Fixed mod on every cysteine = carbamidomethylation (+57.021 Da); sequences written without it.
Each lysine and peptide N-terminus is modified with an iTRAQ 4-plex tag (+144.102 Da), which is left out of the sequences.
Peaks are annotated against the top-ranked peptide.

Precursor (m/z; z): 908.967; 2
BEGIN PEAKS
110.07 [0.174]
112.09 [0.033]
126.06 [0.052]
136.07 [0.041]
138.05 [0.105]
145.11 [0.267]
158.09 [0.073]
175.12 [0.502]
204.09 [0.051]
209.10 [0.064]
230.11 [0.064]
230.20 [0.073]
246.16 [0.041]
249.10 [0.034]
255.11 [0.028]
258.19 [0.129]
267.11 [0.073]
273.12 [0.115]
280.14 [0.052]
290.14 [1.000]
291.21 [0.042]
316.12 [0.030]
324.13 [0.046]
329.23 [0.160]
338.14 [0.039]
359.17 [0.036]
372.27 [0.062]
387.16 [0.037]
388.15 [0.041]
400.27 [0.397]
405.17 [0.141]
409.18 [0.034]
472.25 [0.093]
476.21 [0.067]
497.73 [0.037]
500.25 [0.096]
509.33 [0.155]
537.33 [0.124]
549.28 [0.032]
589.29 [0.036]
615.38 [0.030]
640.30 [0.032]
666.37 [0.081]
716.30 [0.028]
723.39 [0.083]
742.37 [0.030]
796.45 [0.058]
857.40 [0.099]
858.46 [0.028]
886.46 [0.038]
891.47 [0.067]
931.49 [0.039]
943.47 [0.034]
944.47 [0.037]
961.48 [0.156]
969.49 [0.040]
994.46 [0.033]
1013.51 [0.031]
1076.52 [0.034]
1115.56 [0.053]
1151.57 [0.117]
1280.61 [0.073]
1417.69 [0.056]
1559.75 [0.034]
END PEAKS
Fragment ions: 175.12 -> y1 +R, 290.14 -> y2 +D, 405.17 -> y3 +N[Deamidated], 476.21 -> y4 +A, 589.29 -> y5 +I, 931.49 -> y8 +TQI, 1151.57 -> y10 +GY, 1280.61 -> y11 +E, 1417.69 -> y12 +H, 1559.75 -> y14 +AA, 258.19 -> b1 +I, 329.23 -> b2 +A, 400.27 -> b3 +A, 537.33 -> b4 +H, 666.37 -> b5 +E, 723.39 -> b6 +G, 886.46 -> b7 +Y, 1115.56 -> b9 +TQ, 158.09 -> y1-NH3, 273.12 -> y2-NH3, 387.16 -> y3-H2O, 388.15 -> y3-NH3, 969.49 -> b8-H2O, 549.28 -> b9-H2O++, 230.20 -> a1, 372.27 -> a3, 509.33 -> a4, 858.46 -> a7, 209.10 -> internal AH, 230.11 -> internal TQ, 249.10 -> internal HE-H2O, 267.11 -> internal HE, 280.14 -> internal AAH, 324.13 -> internal HEG, 338.14 -> internal AHE, 409.18 -> internal AAHE, 110.07 -> imm. H, 112.09 -> imm. R-NH3, 136.07 -> imm. Y, 145.11 -> intact tag
Match: IAAHEGYTQIIAN[Deamidated]DR
Confidence: 0.99
Modified residues: deamidation on N13 | Molecular formula: C76[13C]3H125N22[15N]O26 | Explained intensity: 79% | Cleavages seen: 13 of 14 | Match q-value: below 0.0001 | Protein match: Protein Flattop (Cfap126, Q6P8X9) | Residues: 32-46 | Species: Mus musculus | Neutral mass: 1815.919 Da | Stretches of unproven order: T8-Q9

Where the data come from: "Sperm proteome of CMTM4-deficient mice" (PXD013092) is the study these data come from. organism=Mus musculus. Recorded for this sample: material: sperm; itraq mix: Cmtm4 knockout and wild type. Enzymatic digestion was performed using trypsin. MS instrument: Q Exactive.